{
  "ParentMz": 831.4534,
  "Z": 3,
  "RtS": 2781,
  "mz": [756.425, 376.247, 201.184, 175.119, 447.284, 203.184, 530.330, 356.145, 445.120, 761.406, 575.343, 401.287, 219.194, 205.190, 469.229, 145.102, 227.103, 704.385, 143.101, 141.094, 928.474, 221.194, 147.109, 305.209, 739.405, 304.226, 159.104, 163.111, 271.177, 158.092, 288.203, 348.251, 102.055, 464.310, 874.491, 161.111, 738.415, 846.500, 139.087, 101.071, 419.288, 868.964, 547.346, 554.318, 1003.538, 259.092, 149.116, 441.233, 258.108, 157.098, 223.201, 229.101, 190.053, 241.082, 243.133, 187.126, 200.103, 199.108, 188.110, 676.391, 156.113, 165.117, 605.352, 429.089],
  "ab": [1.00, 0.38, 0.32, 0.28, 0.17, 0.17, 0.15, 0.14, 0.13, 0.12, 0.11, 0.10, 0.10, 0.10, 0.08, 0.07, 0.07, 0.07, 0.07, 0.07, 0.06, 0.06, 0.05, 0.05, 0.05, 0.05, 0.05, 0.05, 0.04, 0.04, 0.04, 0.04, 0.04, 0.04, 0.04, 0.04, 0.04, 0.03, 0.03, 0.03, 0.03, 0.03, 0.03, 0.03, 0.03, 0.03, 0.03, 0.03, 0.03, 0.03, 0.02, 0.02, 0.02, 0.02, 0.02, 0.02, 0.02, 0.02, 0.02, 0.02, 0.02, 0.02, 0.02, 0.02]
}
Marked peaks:
ion	m/z
y1 +R	175.12
y2 +L	288.20
y3 +L	401.29
y4 +E	530.33
y6 +PE	756.43
y8 +GD	928.47
b1 +[+304.2054]-A	376.25
b2 +A	447.28
b3 +Q	575.34
b4 +E	704.39
b5 +G	761.41
b6 +L	874.49
b7 +E	1003.54
b11++	868.96
y1-NH3	158.09
y2-NH3	271.18
y6-H2O	738.42
y6-NH3	739.41
a1	348.25
a2	419.29
a3	547.35
a4	676.39
a6	846.50
internal PE-CO	199.11
internal AQ	200.10
internal PE	227.10
internal EE-H2O	241.08
internal LE	243.13
internal QE	258.11
internal EE	259.09
internal PEE	356.15
internal PEEL	469.23
internal K[+304.2054]GD	605.35
Q immonium	101.07
E immonium	102.06
tag ion	305.21
Potential peptides:
1) [+304.2054]-AAQEGLEEK[+304.2054]GDPEELLR (0.99)
Modifications: an iTRAQ 8-plex tag on the N-terminus and an iTRAQ 8-plex tag on K9
Elemental formula: C93[13C]14H178N28[15N]2O37
Error: +0.2 ppm
Share of listed intensity explained: 68%
Bonds covered: 13 of 16
Order not fixed by the main ion series: E8-K9, G10-D11, P12-E13

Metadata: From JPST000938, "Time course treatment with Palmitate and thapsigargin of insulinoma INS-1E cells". Material from Rattus rattus was analysed. Sample details: material: INS-1E insulinoma cells; strain: INS-1E. Protein cleavage by trypsin. Note that the data were acquired on LTQ Orbitrap Velos with HCD fragmentation.